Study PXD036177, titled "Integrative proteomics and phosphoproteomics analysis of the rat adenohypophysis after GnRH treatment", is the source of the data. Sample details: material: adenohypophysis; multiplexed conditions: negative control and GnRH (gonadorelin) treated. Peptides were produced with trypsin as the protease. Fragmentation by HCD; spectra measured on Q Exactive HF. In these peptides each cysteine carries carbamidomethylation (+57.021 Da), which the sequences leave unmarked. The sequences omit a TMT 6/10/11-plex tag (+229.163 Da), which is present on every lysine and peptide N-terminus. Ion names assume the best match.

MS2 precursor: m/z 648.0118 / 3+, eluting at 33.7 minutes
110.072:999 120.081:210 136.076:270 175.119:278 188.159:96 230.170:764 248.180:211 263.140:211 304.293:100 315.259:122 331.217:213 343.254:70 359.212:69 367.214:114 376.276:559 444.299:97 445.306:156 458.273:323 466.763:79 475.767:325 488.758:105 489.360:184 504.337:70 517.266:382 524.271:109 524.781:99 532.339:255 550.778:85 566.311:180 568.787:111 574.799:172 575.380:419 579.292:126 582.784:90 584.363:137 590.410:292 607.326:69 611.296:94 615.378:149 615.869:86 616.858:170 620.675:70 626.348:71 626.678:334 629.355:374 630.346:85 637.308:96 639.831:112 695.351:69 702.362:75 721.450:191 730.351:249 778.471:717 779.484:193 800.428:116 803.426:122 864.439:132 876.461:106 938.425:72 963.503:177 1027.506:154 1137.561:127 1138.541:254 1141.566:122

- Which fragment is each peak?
  imm. H: 110.07
imm. Y: 136.08
cleaved tag: 230.17
a1: 315.26
b1: 343.25
y1: 376.28
y2: 489.36
b8(2+): 582.78
y3: 590.41
b9(2+): 611.30
precursor-CH4SO(3+): 626.68
y4: 721.45
y5: 778.47
b6: 864.44
b7-CH4SO: 963.50
b7: 1027.51

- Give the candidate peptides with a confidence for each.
  IDTM[Oxidation]GTYHGMTLK
Confidence: confident, 99%

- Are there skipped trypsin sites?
  No site was missed.